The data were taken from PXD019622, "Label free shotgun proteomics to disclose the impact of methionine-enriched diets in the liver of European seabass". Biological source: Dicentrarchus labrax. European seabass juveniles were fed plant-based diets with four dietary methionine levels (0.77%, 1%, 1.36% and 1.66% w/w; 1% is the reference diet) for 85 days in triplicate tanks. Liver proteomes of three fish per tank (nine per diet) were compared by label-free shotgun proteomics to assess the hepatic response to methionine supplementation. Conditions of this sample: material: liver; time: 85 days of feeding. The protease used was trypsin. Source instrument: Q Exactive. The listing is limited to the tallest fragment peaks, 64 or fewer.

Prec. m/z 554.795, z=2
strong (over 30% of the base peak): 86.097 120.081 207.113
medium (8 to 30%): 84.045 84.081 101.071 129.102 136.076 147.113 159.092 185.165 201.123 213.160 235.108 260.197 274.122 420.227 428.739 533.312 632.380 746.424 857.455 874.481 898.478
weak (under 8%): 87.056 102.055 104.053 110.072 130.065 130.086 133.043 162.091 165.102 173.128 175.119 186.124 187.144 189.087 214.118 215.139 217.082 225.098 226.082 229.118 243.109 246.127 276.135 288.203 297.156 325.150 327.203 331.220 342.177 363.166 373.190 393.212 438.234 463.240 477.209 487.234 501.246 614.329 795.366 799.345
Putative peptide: SFQNVLC(+57.02)LK
Reliability: 0.99
Modified residues: carbamidomethylation on C7; Elemental formula: C49H81N13O14S; Intensity explained: 76%; Bonds covered: 7 of 8; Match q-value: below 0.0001; Residues whose order the peaks leave open: S1-F2
Fragment ions:
84.045: Q-NH3 immonium
84.081: K-NH3 immonium
86.097: L/I immonium
87.056: N immonium
101.071: Q immonium
120.081: F immonium
129.102: y1-H2O
130.086: y1-NH3
133.043: C(cam) immonium
147.113: y1
185.165: internal VL-CO
186.124: internal NV-CO
207.113: a2
213.160: internal VL
214.118: internal NV
235.108: b2
243.109: internal QN
246.127: internal LC(+57.02)-CO
260.197: y2
274.122: internal LC(+57.02)
276.135: internal FQ
327.203: internal NVL
342.177: internal QNV
363.166: b3
373.190: internal VLC(+57.02)
420.227: y3
477.209: b4
487.234: internal NVLC(+57.02)
533.312: y4
632.380: y5
746.424: y6
857.455: y7-NH3
874.481: y7